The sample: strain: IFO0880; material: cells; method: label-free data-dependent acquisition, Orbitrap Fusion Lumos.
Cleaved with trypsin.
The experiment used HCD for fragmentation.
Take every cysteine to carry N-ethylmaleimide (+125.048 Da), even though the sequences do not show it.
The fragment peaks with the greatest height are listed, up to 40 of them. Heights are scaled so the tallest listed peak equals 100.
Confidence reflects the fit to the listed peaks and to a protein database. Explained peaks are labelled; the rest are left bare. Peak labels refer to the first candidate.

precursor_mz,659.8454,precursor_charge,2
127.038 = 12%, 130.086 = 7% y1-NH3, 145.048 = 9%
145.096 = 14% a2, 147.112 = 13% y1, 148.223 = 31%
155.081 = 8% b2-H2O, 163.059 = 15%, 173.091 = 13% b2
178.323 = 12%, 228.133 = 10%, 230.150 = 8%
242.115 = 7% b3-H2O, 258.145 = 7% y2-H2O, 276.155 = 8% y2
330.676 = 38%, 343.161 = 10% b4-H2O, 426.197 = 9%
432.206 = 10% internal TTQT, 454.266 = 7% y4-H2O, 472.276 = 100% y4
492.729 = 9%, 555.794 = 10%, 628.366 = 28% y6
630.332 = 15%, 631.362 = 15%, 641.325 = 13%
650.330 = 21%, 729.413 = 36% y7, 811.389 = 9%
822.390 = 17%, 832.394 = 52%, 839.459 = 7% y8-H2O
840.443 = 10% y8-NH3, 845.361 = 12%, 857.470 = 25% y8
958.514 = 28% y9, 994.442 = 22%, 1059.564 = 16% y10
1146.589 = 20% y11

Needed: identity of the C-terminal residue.
K = lysine.

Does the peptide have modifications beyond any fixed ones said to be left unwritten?
Negative.

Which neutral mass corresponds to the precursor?
Taking the proton mass 1.00728 off the m/z and then multiplying by 2 gives 1317.676 Da.

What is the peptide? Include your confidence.
ATSTTQTGVPVEK
ID confidence: firm
Alternatives: n/a

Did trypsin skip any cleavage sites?
None were missed.